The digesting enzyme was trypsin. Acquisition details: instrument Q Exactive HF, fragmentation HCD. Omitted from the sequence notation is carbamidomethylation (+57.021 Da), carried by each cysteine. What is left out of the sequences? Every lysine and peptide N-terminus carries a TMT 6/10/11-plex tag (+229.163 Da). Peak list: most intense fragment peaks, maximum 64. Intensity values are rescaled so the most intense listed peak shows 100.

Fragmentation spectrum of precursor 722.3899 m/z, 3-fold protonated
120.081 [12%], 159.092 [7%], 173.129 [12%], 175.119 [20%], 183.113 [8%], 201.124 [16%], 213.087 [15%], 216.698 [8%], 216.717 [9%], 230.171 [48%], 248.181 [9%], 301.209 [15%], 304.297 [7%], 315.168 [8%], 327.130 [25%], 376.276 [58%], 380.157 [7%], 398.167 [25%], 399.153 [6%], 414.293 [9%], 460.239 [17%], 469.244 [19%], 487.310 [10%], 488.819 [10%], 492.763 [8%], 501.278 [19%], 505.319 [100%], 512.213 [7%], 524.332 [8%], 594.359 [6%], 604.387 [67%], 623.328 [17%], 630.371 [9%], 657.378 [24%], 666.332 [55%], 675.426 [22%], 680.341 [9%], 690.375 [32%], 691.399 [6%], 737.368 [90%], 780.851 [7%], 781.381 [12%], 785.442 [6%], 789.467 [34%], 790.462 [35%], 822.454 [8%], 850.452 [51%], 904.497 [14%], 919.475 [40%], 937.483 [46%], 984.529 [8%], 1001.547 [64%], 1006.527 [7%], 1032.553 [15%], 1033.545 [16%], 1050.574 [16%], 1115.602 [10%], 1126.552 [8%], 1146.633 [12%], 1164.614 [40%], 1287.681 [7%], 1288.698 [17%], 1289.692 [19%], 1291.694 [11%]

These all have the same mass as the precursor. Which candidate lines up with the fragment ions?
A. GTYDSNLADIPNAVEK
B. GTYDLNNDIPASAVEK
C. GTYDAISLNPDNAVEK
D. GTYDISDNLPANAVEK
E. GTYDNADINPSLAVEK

Which one? C, GTYDAISLNPDNAVEK.

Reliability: 0.99
Peak annotations:
- y1, 376.28
- y2, 505.32
- y3, 604.39
- y4, 675.43
- y5, 789.47
- y6, 904.50
- y7, 1001.55
- y7++, 501.28
- b4, 666.33
- b5, 737.37
- b6, 850.45
- b7, 937.48
- b8, 1050.57
- b9, 1164.61
- y2-H2O, 487.31
- y7-NH3, 984.53
- y7-NH3++, 492.76
- b7-H2O, 919.48
- b8-H2O, 1032.55
- a6, 822.45
- internal-IS-CO, 173.13
- internal-IS-H2O, 183.11
- internal-IS, 201.12
- internal-PD, 213.09
- internal-SLN, 315.17
- internal-NPD, 327.13
- internal-PDNA, 398.17
- tag ion, 230.17